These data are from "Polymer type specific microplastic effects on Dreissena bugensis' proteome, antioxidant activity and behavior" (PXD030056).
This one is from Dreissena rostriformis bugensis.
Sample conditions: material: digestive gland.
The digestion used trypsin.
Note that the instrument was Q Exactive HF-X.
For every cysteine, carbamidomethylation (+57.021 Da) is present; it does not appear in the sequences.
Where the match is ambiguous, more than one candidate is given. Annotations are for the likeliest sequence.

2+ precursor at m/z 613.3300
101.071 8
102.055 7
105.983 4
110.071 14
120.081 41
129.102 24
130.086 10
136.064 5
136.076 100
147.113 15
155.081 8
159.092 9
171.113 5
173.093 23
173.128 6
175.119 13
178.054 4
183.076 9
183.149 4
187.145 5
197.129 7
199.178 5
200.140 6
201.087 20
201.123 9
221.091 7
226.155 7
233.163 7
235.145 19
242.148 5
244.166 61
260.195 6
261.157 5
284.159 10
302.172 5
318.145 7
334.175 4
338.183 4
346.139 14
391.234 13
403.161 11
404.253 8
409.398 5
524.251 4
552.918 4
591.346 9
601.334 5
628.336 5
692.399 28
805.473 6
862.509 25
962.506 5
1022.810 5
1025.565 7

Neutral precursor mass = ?
Neutral mass = 2 × (m/z − 1.00728) = 1224.645 Da.

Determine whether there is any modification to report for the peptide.
No modification to report.

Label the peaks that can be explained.
- y1, 147.11
- y2, 244.17
- y3, 391.23
- y5, 591.35
- y6, 692.40
- y7, 805.47
- y8, 862.51
- y9, 1025.57
- b2, 201.09
- y1-H2O, 129.10
- y1-NH3, 130.09
- y2-H2O, 226.16
- y6-NH3++, 338.18
- b2-H2O, 183.08
- b3-H2O, 346.14
- b4-H2O, 403.16
- a1, 102.06
- a2, 173.09
- int GL, 171.11
- int SL-CO, 173.13
- int SL, 201.12
- int YG, 221.09
- int LTS-H2O, 284.16
- int LTS, 302.17
- int YGL, 334.18
- imm. F, 120.08
- imm. Y, 136.08

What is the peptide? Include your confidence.
1. EAYGLTSLFPK - good

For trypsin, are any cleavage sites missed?
Zero.

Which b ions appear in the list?
b2.